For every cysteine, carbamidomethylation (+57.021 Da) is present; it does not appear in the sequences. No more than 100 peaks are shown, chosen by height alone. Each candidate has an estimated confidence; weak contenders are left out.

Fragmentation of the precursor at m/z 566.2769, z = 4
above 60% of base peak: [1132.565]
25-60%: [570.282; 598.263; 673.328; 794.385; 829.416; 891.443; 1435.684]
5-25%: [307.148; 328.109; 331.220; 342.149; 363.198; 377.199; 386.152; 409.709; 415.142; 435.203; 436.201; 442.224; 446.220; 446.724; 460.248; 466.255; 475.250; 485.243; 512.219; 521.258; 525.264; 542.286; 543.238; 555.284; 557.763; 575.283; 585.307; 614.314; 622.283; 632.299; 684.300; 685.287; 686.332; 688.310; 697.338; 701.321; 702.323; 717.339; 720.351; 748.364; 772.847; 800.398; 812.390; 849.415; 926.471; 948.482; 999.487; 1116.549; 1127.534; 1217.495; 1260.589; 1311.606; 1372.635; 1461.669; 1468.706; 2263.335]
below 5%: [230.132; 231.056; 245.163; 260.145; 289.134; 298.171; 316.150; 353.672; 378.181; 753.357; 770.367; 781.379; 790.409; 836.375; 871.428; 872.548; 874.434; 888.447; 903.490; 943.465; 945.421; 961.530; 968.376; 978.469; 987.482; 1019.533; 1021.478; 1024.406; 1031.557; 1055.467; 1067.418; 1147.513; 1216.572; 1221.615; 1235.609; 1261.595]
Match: RPMGQMKPDDSKPPVYGACK (99%)
PTMs: only the fixed ones; Formula: C96H156N28O29S3; Mass error: +1.3 ppm; Cleavages seen: 14 of 19; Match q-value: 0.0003; Protein match: Fumarylacetoacetase (FAH, P16930); Protein positions: 175-194; Order not shown by the fragments: R1-G4, D10-S11, C19-K20
Peak annotations:
- 307.148: y(2)
- 378.181: y(3)
- 435.203: y(4)
- 598.263: y(5)
- 697.338: y(6)
- 794.385: y(7)
- 891.443: y(8)
- 446.220: y(8)^2
- 1019.533: y(9)
- 717.339: y(13)^2
- 781.379: y(14)^2
- 442.224: b(4)
- 570.282: b(5)
- 701.321: b(6)
- 829.416: b(7)
- 926.471: b(8)
- 521.258: b(9)^2
- 622.283: b(11)^2
- 686.332: b(12)^2
- 1468.706: b(13)
- 978.469: b(18)^2
- 289.134: y(2)-H2O
- 684.300: b(6)-NH3
- 812.390: b(7)-NH3
- 542.286: a(5)
- 673.328: a(6)
- 543.238: internal PDDSK
- 585.307: internal PPVYGA
- 446.724: y(8)^2 13C

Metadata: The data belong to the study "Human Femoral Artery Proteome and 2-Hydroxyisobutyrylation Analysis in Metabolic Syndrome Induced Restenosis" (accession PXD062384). Sample source (organism): Homo sapiens. Peptides were generated by digestion with trypsin. Mass spectrometer used: timsTOF Pro. Where isotope peaks gave a fragment's charge, it was converted to its singly charged m/z.